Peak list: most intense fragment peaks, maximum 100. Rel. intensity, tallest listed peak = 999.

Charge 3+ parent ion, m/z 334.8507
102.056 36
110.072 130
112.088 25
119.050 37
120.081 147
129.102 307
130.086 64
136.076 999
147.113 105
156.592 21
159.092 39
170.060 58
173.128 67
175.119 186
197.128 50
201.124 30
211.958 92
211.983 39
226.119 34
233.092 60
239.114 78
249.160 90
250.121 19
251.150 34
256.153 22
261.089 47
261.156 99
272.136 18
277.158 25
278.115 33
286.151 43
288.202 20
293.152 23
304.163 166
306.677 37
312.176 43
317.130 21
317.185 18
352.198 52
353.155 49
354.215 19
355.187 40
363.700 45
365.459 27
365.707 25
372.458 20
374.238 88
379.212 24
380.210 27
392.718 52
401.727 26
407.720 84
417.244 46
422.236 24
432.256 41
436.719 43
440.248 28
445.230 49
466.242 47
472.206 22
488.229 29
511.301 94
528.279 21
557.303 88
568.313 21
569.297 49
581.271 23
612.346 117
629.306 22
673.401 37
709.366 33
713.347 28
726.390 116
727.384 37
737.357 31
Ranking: {"LYNTHLNK": "99%"}
Molecular formula: C45H71N13O13; Monoisotopic mass: 1001.5294 Da; Backbone bonds with an ion: 7 of 7; Source protein: Unconventional myosin-Va (MYO5A, Q9Y4I1); Taxon: Homo sapiens; Order not shown by the fragments: none
Ions assigned:
- immonium Y, 136.076
- y1-18, 129.102
- immonium H, 110.072
- y5, 612.346
- y6, 726.390
- y1, 147.113
- y2, 261.156
- y4, 511.301
- a2, 249.160
- y3, 374.238
- internal TH, 239.114
- y1-17, 130.086
- internal THL, 352.198
- internal NTH, 353.155
- y7(2+), 445.230
- internal NTHL, 466.242
- y6(2+), 363.700
- y7-17(2+), 436.719
- y6-17(2+), 355.187
- y5(2+), 306.677
- internal HL, 251.150
- y6-17, 709.366
- internal YN, 278.115
- b2, 277.158
- b5, 629.306
- y4(2+), 256.153
- internal YN-28, 250.121

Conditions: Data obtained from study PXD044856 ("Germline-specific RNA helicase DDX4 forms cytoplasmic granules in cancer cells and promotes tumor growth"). Organism of origin: Homo sapiens. The study examines the germline-specific RNA helicase DDX4, which forms cytoplasmic ribonucleoprotein granules in tumors, and identifies its interacting proteins. DDX4 was immunoprecipitated in duplicate and compared with a control IgG immunoprecipitation, followed by LC-MS/MS. The sample: treatment: anti-DDX4 immunoprecipitation; extract: immunoprecipitate. The protein sample was treated with trypsin for digestion. Mass spectrometer: LTQ Orbitrap Elite. Fragmentation method: HCD.